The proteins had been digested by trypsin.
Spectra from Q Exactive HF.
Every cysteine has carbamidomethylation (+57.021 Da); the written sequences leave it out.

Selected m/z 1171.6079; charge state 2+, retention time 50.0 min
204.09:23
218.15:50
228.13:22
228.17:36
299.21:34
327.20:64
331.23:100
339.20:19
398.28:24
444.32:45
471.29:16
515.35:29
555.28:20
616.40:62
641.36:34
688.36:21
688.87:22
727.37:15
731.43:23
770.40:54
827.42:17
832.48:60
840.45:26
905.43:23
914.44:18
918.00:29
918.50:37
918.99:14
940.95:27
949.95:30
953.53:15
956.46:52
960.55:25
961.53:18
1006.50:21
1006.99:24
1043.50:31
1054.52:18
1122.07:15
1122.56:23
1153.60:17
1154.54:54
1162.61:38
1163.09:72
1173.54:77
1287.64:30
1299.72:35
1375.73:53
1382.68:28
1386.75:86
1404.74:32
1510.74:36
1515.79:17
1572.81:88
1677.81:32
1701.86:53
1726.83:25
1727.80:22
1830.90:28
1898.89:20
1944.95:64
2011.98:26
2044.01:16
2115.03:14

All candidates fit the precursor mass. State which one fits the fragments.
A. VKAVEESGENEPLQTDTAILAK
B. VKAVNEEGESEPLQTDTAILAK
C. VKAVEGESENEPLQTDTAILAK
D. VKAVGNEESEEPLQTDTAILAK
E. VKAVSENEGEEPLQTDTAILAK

VKAVNEEGESEPLQTDTAILAK, candidate B. The number of matched b and y ions is 25 for A, 34 for B, 25 for C, 27 for D and 25 for E.

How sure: 0.98
Explained peaks:
y2: 218.15
b2: 228.17
b3: 299.21
y3: 331.23
PLQ internal: 339.20
b4: 398.28
y4: 444.32
y5: 515.35
PLQTD internal: 555.28
y6: 616.40
b6: 641.36
y7: 731.43
b7: 770.40
b8: 827.42
y8: 832.48
b17-H2O^2: 905.43
b17^2: 914.44
b18-H2O^2: 940.95
b18^2: 949.95
b9: 956.46
y9: 960.55
b19^2: 1006.50
b10: 1043.50
b20-NH3^2: 1054.52
y21^2: 1122.07
y21^2 iso1: 1122.56
b11-H2O: 1154.54
p-H2O^2: 1162.61
p-NH3^2: 1163.09
y12: 1299.72
b13: 1382.68
y13: 1386.75
b14: 1510.74
y14: 1515.79
y15: 1572.81
y16: 1701.86
b16: 1726.83
y17: 1830.90
b18: 1898.89
y18: 1944.95
b19: 2011.98
y19: 2044.01
y20: 2115.03